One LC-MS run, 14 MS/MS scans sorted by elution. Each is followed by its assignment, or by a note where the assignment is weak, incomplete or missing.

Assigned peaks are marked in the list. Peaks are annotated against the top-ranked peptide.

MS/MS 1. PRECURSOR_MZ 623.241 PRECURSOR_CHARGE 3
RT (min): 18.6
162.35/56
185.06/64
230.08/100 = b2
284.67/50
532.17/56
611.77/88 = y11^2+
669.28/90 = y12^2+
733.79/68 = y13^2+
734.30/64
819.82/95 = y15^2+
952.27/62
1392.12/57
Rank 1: DNGDEDGC[Carbamidomethyl]ESGPHDVHK
ID confidence: probable
Molecular formula: C72H106N24O33S
Cleavages seen: 4 of 16
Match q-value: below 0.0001
Protein: Low-density lipoprotein receptor-related protein 2 (LRP2, P98164)

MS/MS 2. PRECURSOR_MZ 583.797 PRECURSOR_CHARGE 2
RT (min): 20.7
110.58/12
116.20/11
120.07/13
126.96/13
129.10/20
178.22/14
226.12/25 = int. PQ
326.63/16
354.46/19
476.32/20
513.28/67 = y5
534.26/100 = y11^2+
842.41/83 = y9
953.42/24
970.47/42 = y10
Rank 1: VPQGGSQPGPSR
ID confidence: probable
Molecular formula: C48H79N17O17
Cleavages seen: 4 of 11
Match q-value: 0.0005
Protein: KICSTOR complex protein SZT2 (SZT2, Q5T011)

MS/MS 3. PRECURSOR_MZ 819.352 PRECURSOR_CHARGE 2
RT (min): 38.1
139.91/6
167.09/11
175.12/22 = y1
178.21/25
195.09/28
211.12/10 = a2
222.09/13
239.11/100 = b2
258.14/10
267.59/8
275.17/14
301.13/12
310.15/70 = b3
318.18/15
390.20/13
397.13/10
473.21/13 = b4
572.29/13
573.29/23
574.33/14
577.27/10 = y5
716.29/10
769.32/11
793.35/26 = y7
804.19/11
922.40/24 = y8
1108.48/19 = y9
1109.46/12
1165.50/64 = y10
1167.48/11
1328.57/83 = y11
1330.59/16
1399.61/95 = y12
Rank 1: THAYGWESEAAMER
ID confidence: confident
Molecular formula: C70H100N20O24S
Cleavages seen: 8 of 13
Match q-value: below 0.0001
Protein: Cysteine desulfurase (NFS1, Q9Y697)

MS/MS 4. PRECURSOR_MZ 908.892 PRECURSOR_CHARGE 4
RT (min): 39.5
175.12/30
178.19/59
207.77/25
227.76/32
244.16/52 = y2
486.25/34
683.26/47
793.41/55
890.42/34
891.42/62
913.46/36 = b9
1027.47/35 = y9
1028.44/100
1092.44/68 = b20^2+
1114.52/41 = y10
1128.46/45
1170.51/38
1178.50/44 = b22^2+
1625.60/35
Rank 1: KPGISDVTDYSDRGDSDMDEATYSSSQDHQTPK
ID confidence: possible

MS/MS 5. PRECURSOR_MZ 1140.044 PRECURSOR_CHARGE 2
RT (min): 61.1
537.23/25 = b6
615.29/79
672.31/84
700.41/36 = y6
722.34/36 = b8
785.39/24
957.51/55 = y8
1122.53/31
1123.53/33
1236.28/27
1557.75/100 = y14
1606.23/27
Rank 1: TSGFGSGKPSEASEPC[Carbamidomethyl]PTELLK
ID confidence: possible

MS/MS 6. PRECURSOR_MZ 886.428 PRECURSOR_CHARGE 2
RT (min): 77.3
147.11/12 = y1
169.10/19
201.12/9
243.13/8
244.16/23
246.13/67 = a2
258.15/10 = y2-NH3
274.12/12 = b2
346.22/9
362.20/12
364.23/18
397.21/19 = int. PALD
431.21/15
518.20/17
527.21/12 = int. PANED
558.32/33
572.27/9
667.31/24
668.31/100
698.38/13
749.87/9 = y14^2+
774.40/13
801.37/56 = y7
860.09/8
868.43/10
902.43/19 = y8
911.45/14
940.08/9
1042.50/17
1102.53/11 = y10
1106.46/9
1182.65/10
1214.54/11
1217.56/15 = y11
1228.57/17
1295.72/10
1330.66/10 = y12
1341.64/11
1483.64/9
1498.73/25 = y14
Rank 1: C[Carbamidomethyl]IPALDSLTPANEDQK
ID confidence: probable
Molecular formula: C74H122N20O28S
Cleavages seen: 7 of 15
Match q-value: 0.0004
Protein: 60 kDa heat shock protein, mitochondrial (HSPD1, P10809)

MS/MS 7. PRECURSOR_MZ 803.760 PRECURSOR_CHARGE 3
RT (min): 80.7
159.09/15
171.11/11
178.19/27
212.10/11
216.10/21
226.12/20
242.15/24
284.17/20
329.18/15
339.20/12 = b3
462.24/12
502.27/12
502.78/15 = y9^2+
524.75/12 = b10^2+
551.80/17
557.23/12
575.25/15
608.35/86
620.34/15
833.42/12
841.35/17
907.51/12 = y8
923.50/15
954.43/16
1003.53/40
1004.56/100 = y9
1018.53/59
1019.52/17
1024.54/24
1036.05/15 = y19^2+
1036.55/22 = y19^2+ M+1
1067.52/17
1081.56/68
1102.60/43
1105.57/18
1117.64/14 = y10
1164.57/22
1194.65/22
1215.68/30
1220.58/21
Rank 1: LPQPAESSTHMLLPGPLHSLQR
ID confidence: possible
Probably mixed in: GLAIQHPGTQVLIGTDSIPNLHK [z=3] - 171.11 = b2; 242.15 = b3; 284.17 = y2; 608.35 = y5; 1003.53 = b10; 1024.54 = y9; 1081.56 = y10; 1102.60 = b11; 1194.65 = y11; 1215.68 = b12

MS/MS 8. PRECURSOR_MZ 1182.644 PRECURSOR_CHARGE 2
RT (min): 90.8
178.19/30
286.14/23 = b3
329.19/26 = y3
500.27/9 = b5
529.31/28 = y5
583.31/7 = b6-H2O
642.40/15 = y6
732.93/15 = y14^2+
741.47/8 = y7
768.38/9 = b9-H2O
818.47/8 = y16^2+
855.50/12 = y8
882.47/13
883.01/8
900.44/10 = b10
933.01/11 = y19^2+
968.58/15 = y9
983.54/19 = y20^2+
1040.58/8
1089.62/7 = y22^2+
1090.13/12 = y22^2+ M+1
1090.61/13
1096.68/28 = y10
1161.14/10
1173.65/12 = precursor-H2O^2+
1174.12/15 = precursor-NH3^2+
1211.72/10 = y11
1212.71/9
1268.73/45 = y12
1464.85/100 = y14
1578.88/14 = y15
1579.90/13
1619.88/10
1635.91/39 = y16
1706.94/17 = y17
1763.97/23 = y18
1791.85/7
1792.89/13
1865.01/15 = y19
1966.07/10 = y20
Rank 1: ADVLTTGAGNPVGDKLNVITVGPR
ID confidence: confident
Molecular formula: C102H174N30O34
Cleavages seen: 18 of 23
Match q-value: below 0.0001
Protein: Catalase (CAT, P04040)

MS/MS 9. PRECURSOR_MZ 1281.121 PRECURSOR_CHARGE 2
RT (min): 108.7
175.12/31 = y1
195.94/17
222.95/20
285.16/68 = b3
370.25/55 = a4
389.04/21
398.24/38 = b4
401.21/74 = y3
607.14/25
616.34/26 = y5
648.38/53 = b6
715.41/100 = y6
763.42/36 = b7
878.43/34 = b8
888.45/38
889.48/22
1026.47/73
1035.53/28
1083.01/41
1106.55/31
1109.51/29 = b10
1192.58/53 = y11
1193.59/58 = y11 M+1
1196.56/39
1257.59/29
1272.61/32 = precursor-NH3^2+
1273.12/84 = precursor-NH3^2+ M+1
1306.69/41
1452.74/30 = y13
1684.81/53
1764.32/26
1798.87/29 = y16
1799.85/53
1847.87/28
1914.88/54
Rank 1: VANILHDDC[Carbamidomethyl]AFLSAFGDVSKPER
ID confidence: confident
Molecular formula: C112H173N31O36S
Cleavages seen: 11 of 22
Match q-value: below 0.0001
Protein: Endoplasmic reticulum resident protein 44 (ERP44, Q9BS26)

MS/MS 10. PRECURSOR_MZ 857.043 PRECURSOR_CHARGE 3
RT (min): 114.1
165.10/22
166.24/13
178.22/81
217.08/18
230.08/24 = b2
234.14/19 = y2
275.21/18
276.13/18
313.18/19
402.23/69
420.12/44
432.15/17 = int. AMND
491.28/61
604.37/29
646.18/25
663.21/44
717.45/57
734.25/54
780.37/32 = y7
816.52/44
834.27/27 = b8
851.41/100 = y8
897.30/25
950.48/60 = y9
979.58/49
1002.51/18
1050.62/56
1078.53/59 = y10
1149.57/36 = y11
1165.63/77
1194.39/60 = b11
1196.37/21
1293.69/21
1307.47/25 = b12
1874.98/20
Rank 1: NDDDSSEAMNDILAQVATNTETSK
ID confidence: probable
Molecular formula: C101H165N29O47S
Cleavages seen: 10 of 23
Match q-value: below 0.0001
Protein: AP-1 complex subunit gamma-1 (AP1G1, O43747)

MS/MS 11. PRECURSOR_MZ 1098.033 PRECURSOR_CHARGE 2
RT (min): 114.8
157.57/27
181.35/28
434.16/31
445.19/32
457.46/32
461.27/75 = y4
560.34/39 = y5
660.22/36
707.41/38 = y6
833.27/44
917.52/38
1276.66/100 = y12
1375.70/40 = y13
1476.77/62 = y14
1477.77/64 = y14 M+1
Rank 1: DDNGFGLTVSGDNPVFVQSVK
ID confidence: probable
Molecular formula: C96H147N25O34
Cleavages seen: 6 of 20
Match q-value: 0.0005
Protein: Rho guanine nucleotide exchange factor 12 (ARHGEF12, Q9NZN5)

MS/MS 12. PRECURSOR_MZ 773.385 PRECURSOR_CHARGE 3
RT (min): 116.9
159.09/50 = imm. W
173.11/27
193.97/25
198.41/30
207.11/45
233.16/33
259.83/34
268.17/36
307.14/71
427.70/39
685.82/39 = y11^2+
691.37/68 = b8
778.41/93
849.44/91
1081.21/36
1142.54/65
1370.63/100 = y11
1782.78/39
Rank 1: APLPPGSAKEEQARMAWEHGR
ID confidence: possible
Could also be: AYWQVHLDQVEVASGLTLC[Carbamidomethyl]K with an M+1 precursor, unlikely

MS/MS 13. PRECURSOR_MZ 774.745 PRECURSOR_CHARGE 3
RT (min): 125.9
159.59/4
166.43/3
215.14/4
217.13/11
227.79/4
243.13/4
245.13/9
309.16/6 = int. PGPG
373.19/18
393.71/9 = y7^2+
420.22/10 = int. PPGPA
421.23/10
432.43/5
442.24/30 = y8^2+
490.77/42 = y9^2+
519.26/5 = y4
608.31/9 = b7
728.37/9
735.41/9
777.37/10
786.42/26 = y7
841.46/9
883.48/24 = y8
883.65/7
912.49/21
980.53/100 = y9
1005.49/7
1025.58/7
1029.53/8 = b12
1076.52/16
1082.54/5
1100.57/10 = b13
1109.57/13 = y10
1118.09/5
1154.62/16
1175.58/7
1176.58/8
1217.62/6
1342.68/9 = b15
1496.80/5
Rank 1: TSPPGPAPGPGLALEPPPGLASWR
ID confidence: probable
Molecular formula: C107H164N28O30
Cleavages seen: 8 of 23
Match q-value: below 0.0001
Protein: Acyl-coenzyme A diphosphatase NUDT19 (NUDT19, A8MXV4)

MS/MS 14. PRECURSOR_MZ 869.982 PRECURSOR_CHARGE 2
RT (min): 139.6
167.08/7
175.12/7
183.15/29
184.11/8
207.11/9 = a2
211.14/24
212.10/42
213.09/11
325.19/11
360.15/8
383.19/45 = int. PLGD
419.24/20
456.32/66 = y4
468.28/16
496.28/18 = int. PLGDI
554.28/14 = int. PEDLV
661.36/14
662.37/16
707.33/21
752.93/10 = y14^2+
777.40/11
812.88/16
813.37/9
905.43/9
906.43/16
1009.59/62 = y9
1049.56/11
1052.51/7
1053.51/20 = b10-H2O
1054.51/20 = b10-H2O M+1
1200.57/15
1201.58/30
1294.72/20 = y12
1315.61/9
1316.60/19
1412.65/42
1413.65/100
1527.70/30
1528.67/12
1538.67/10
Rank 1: AYPLGDIPEDLVPLVK
ID confidence: probable
Molecular formula: C82H131N17O24
Cleavages seen: 4 of 15
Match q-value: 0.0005
Protein: Vacuolar protein sorting-associated protein 8 homolog (VPS8, Q8N3P4)
Probably mixed in: IPNPDFFEDLEPFR [z=2] - 175.12 = y1; 211.14 = b2; 325.19 = b3; 419.24 = y3; 661.36 = y5; 905.43 = y7

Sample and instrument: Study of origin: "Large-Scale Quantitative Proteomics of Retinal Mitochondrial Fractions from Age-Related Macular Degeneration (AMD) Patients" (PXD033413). The sample is from Homo sapiens. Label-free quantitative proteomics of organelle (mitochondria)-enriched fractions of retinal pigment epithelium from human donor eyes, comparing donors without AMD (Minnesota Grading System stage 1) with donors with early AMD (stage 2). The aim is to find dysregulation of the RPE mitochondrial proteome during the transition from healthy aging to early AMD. Sample conditions: material: retinal pigment epithelium, organelle-enriched fraction; clinical group: no AMD (Minnesota Grading System stage 1). The proteins underwent trypsin digestion. Tandem mass spectra were obtained on Orbitrap Fusion Lumos.